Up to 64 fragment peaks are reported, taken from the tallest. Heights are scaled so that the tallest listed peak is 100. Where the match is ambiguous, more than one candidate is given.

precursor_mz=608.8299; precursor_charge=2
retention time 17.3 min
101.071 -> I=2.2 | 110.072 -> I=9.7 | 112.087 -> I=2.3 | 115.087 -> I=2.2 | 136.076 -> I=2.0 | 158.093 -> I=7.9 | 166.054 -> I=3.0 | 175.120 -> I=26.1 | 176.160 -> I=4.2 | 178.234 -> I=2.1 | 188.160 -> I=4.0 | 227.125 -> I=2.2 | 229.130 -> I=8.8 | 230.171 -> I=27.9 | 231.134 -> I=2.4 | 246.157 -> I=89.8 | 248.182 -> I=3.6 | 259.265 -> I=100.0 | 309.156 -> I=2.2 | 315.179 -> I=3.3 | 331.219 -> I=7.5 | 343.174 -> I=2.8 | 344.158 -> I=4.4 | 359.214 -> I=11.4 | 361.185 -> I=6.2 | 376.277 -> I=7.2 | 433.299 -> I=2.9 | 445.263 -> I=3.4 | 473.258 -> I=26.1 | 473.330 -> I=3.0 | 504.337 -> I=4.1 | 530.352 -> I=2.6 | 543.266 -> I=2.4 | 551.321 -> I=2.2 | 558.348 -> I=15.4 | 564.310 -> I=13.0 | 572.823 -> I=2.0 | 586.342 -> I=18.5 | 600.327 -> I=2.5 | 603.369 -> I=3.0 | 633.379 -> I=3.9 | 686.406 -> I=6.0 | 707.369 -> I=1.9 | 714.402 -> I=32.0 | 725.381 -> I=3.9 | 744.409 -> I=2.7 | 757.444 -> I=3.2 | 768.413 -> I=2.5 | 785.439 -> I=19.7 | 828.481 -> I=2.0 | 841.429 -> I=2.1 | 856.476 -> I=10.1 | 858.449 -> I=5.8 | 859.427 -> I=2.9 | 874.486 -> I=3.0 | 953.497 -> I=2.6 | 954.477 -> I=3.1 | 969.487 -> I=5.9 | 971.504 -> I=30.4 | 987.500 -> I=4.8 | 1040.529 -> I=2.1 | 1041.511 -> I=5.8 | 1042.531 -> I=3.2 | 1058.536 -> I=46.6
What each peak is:
ion	m/z
y1 +R	175.120
y2 +A	246.157
y3 +N[Deamidated]	361.185
y7	744.409
y8 +N	858.449
b1 +[TMT6plex]-E	359.214
b2 +N	473.258
b3 +I	586.342
b4 +Q	714.402
b5 +A	785.439
b6 +A	856.476
b7 +N[Deamidated]	971.504
y1-NH3	158.093
y2-NH3	229.130
y3-H2O	343.174
y3-NH3	344.158
b5-NH3	768.413
b7-H2O	953.497
b7-NH3	954.477
a1	331.219
a2	445.263
a3	558.348
a4	686.406
a5	757.444
a6	828.481
immonium Q	101.071
immonium R-NH3	112.087
tag ion	230.171
Candidate sequences:
1. [TMT6plex]-ENIQAAN[Deamidated]AR: 99%
Modified residues: a TMT 6/10/11-plex tag on the N-terminus and deamidation on N7; Calculated monoisotopic mass: 1215.6411 Da; Cleavages seen: 8 of 8; Protein: Uncharacterized oxidoreductase YqkF (yqkF, P54569); Position in protein: 274-282; Species: Bacillus subtilis; Residues whose order the peaks leave open: none

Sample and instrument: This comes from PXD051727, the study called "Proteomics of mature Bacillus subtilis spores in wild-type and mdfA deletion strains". Source organism: Bacillus subtilis PY79. Recorded for this sample: strain: PY79; material: mature spores; extract: high pH reversed-phase peptide fraction; fraction: 1. Proteolytic enzyme: trypsin. Instrument | Orbitrap Fusion.